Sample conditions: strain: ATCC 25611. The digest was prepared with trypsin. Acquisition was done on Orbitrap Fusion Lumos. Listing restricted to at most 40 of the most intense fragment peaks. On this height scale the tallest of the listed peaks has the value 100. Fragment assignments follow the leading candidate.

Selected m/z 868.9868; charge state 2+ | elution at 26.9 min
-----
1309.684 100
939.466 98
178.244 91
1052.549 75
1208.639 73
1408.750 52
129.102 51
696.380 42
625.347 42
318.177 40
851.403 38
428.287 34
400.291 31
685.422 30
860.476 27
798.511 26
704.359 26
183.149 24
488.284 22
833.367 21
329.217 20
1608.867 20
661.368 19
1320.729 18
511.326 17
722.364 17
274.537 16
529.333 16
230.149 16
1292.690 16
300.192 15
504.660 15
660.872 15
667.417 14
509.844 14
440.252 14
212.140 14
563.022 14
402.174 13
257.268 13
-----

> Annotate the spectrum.
y14: 1309.68
y10: 939.47
y11: 1052.55
y13: 1208.64
y15: 1408.75
y1-H2O: 129.10
y7: 696.38
y6: 625.35
y3: 318.18
b4: 428.29
a4: 400.29
b7: 685.42
precursor-NH3++: 860.48
b8: 798.51
y5: 488.28
b3: 329.22
y17: 1608.87
b14++ isotope: 661.37
b14: 1320.73
b5-H2O: 511.33
b5: 529.33
b2: 230.15
internal TVV: 300.19
b14++: 660.87
b7-H2O: 667.42
b2-H2O: 212.14

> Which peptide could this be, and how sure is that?
KTVVTGVIGADAHAVGNK (near certain)

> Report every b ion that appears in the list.
b2, b3, b4, b5, b7, b8 and b14.

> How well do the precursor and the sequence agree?
m/z calculated: 868.9863. Resulting error: +0.6 ppm.

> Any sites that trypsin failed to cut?
After K1; 1 in total.

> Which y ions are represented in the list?
y3, y5, y6, y7, y10, y11, y13, y14, y15 and y17.